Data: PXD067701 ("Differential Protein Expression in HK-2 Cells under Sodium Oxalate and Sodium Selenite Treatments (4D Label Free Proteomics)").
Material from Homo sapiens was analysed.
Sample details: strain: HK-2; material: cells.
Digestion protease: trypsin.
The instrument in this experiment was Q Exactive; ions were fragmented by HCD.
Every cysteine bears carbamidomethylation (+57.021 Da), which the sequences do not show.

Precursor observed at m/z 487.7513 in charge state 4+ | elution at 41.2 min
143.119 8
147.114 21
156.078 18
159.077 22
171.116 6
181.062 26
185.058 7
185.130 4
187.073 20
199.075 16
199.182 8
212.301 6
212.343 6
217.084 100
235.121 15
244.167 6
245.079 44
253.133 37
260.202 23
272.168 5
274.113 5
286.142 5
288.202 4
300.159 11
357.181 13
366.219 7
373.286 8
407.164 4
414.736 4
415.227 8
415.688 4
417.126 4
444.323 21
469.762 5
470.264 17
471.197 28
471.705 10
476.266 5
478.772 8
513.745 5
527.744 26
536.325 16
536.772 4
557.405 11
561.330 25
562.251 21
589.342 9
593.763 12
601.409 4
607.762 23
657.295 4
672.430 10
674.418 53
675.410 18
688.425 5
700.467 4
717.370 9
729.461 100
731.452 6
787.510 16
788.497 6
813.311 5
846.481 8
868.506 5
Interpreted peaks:
y1 +H: 156.078
y2 +P: 253.133
y3 +L: 366.219
y5 +AV: 536.325
b6++: 407.164
b7++ +Q: 471.197
b8++ +L: 527.744
b9++ +C: 607.762
b10++ +V: 657.295
y2-H2O: 235.121
Rank 1: RTCEEHQLCVVAVLPH, 99%
PTMs: only the fixed ones
Calculated mass: 1946.9455 Da
Precursor error: +15.7 ppm
Share of listed intensity explained: 18%
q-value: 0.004
Observed mass: 1946.976 Da
Residues whose order the peaks leave open: R1-H6, A12-V13